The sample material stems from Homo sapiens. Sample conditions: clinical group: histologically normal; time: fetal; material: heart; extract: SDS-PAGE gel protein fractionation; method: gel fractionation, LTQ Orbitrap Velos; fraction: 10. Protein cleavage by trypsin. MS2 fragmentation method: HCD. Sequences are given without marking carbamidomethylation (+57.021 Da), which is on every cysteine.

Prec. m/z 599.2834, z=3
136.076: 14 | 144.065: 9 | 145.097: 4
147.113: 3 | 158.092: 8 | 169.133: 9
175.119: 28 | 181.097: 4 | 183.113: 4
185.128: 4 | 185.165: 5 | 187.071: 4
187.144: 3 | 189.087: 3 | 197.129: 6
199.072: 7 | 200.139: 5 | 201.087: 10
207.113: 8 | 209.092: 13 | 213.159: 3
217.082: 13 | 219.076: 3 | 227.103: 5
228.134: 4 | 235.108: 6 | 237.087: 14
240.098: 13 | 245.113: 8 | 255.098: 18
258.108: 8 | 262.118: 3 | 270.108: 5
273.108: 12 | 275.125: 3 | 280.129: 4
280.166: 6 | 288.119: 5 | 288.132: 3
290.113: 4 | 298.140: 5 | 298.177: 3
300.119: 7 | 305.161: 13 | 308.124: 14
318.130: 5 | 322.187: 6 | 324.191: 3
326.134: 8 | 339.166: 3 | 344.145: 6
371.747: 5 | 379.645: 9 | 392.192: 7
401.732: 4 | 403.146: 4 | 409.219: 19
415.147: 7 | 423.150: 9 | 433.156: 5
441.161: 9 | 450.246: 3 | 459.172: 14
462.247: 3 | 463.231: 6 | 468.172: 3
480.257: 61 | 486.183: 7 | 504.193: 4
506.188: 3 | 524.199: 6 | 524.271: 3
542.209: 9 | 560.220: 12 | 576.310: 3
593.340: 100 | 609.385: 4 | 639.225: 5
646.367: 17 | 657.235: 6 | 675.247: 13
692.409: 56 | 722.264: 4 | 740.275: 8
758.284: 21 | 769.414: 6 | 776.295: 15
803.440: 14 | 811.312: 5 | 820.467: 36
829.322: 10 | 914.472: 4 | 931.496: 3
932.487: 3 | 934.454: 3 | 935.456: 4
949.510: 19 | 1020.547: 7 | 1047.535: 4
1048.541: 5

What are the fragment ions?
y1 at 175.119, y2 at 322.187, y3 at 409.219, y4 at 480.257, y5 at 593.340, y6 at 692.409, y7 at 820.467, y8 at 949.510, y9 at 1020.547, b2 at 273.108, b3 at 344.145, b4 at 459.172, b5 at 560.220, b6 at 675.247, b7 at 776.295, y1-NH3 at 158.092, y2-NH3 at 305.161, y3-NH3 at 392.192, y4-H2O at 462.247, y4-NH3 at 463.231, y5-NH3 at 576.310, y7-NH3 at 803.440, y7-H2O++ at 401.732, y8-H2O at 931.496, y8-NH3 at 932.487, b2-H2O at 255.098, b3-H2O at 326.134, b4-H2O at 441.161, b5-H2O at 542.209, b6-H2O at 657.235, b7-H2O at 758.284, b8-H2O at 829.322, a1 at 144.065, a2 at 245.113, int IA at 185.128, int VI-CO at 185.165, int AD at 187.071, int DT-CO at 189.087, int DT-H2O at 199.072, int QV-CO at 200.139, int AE at 201.087, int SF-CO at 207.113, int VI at 213.159, int DT at 217.082, int QV at 228.134, int SF at 235.108, int EQ-H2O at 240.098, int EQ at 258.108, int TAD-H2O at 270.108, int TAD at 288.119, int TDT-H2O at 300.119, int TDT at 318.130, int ADTD at 403.146, int DTDT at 433.156

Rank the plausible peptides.
[Acetyl]-ETADTDTAEQVIASFR - 0.99